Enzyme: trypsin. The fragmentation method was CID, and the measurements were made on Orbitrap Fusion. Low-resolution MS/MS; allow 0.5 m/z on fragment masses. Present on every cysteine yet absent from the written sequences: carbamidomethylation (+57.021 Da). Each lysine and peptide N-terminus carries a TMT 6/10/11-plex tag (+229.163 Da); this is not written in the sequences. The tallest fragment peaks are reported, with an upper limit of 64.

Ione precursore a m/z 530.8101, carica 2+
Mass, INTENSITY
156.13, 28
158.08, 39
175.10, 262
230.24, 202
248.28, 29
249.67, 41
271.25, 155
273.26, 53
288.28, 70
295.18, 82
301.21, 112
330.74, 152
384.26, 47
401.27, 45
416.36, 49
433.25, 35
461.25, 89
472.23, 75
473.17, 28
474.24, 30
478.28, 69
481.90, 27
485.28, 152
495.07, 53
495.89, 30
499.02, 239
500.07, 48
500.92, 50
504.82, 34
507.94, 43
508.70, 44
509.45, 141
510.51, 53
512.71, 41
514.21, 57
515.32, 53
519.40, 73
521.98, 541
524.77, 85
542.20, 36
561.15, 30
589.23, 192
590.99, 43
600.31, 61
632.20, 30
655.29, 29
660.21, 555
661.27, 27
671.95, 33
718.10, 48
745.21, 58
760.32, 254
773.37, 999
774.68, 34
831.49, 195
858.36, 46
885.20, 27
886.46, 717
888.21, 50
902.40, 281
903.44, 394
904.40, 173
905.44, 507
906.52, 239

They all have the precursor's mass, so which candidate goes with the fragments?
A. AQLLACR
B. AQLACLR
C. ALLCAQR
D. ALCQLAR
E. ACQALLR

The answer is E, ACQALLR. Matched b and y ions stand at 8 for A, 9 for B, 4 for C, 4 for D and 12 for E.

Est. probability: 99%
Identified fragments:
158.08	y1-NH3
175.10	y1
273.26	a1
288.28	y2
301.21	b1
384.26	y3-NH3
401.27	y3
433.25	a2
461.25	b2
472.23	y4
473.17	y4 M+1
521.98	prec-H2O++
589.23	b3
600.31	y5
660.21	b4
661.27	b4 M+1
760.32	y6
773.37	b5
886.46	b6